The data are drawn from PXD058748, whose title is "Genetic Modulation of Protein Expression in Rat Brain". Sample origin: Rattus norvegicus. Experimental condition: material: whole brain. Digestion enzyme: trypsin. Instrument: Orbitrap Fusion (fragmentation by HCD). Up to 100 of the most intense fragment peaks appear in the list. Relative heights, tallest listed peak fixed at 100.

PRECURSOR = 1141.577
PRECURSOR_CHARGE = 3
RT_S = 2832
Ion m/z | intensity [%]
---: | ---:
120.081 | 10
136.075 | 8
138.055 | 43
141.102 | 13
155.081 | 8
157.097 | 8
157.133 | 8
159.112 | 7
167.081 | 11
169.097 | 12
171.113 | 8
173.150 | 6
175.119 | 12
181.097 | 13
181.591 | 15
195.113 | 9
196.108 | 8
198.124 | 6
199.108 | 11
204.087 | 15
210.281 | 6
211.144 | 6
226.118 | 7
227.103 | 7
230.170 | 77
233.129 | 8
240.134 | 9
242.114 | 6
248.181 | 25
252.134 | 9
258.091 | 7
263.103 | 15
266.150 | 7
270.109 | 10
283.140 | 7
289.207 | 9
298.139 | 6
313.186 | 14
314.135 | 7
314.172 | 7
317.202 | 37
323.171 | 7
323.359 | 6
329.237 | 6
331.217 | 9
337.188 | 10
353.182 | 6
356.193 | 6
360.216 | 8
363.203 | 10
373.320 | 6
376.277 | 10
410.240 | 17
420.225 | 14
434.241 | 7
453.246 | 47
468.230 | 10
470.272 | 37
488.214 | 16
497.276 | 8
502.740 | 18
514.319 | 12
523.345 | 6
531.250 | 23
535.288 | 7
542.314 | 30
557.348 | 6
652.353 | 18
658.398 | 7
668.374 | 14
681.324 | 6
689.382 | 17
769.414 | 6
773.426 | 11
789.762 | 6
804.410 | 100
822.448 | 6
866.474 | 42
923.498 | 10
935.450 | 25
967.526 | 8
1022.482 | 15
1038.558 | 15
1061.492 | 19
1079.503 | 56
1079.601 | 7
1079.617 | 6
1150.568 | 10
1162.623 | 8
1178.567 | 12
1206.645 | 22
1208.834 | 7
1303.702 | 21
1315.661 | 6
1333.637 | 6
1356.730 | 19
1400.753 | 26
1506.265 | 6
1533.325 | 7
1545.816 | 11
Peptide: (+229.16)-SPGAFDMSGVGGSLAESVGSPPPAATPTPTPPTR (prob. 0.99)
Modified residues: a TMT 6/10/11-plex tag on the N-terminus; Bond coverage: 19 of 33; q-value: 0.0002; Taxon: Rattus norvegicus; Observed mass: 3421.709 Da; Residues the ladder does not order: P2-A4, G11-S17, V18-S20, P23-A24, P29-T30, P31-T33
Interpreted peaks: immonium F at 120.081, int. PA-28 at 141.102, int. PG at 155.081, int. GV at 157.097, int. PA at 169.097, int. TP-28 at 171.113, y1 at 175.119, int. TP-18 at 181.097, int. PP at 195.113, int. TP at 199.108, int. PGA at 226.118, whole tag at 230.170, int. PAA at 240.134, int. GSP at 242.114, int. FD at 263.103, int. PPA at 266.150, a1 at 289.207, int. LAE at 314.172, b1 at 317.202, int. PPAA at 337.188, y3-17 at 356.193, int. PPPA at 363.203, int. PPPAA at 434.241, y4-17 at 453.246, y4 at 470.272, int. PGAFD at 488.214, a4 at 514.319, int. PPPAAT at 535.288, b4 at 542.314, y13^2 at 652.353, y6 at 668.374, b5 at 689.382, y7 at 769.414, b6 at 804.410, y17^2 at 822.448, y8 at 866.474, b7 at 935.450, y9 at 967.526, b8 at 1022.482, y10 at 1038.558, b9-18 at 1061.492, b9 at 1079.503, b10 at 1178.567, y12 at 1206.645, y13 at 1303.702, y14 at 1400.753